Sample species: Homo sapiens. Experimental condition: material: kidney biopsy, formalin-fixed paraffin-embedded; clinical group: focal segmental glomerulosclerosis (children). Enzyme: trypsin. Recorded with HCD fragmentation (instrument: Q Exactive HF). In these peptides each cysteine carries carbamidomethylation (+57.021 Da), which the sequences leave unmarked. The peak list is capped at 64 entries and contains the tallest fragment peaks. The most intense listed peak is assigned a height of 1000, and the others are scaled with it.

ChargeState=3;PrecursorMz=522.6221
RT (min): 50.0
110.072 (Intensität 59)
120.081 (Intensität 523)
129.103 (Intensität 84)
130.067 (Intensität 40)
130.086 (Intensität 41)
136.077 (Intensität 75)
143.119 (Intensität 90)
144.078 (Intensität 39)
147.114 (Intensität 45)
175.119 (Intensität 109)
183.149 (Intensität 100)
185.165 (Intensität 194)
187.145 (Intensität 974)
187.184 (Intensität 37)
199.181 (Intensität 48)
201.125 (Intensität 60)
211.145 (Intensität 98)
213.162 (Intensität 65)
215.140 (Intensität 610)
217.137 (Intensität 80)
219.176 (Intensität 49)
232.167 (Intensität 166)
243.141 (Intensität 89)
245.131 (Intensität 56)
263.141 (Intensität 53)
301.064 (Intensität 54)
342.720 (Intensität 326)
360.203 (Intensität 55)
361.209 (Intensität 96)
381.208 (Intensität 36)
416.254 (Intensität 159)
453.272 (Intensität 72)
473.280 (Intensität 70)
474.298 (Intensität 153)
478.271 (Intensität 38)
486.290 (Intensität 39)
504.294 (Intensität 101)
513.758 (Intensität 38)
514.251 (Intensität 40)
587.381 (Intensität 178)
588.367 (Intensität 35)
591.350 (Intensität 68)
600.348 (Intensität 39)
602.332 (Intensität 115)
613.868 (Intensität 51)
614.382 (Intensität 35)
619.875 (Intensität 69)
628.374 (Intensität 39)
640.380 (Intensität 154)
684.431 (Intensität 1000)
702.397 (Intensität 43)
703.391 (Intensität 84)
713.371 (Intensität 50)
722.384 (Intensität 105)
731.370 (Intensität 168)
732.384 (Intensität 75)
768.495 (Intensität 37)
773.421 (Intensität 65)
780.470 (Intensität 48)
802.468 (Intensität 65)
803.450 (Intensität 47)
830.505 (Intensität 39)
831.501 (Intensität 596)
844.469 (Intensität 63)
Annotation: 731.37 (y6); 602.33 (y5); 175.12 (y1); 722.38 (b7); 183.15 (a2); 211.15 (b2); 473.28 (y4); 591.35 (b6); 844.47 (y7); 360.20 (y3); 713.37 (y6-H2O)
Likeliest peptide: LPPPSVMIEEINAR
Certainty: 0.90
Alternative assignments: -
PTMs: none; Monoisotopic mass: 1564.8283 Da; Source protein: Flavin-containing monooxygenase 1 (FMO1, Q01740); Residues: 399-412; Observed mass: 1564.844 Da